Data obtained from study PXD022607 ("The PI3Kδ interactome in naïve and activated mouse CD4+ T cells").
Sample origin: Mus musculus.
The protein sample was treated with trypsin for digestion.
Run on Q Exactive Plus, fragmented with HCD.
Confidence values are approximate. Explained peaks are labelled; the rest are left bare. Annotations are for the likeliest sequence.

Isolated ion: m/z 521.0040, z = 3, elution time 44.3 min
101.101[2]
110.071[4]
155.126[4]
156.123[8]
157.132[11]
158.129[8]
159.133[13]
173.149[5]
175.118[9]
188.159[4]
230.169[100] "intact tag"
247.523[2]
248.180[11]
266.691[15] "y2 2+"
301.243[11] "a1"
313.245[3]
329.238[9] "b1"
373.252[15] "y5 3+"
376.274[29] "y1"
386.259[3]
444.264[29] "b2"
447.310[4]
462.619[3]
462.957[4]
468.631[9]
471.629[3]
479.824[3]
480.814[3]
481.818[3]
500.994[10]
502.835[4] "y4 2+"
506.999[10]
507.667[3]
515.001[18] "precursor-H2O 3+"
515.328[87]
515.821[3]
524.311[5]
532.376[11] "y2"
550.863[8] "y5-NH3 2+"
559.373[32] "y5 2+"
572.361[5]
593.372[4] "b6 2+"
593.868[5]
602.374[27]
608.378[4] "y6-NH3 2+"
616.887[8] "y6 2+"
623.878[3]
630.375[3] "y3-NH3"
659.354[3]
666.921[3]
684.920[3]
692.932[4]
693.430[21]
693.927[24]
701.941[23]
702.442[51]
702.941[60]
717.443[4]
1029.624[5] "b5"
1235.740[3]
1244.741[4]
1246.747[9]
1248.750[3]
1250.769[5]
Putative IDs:
1) (tmt)-VDIK(tmt)DRK(tmt): 99%
Mods: a TMT 6/10/11-plex tag on the N-terminus, a TMT 6/10/11-plex tag on K4 and a TMT 6/10/11-plex tag on K7
Calculated monoisotopic mass: 1559.9968 Da
Precursor error: -4.2 ppm
Matched intensity: 38%
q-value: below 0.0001
Measured neutral mass: 1559.990 Da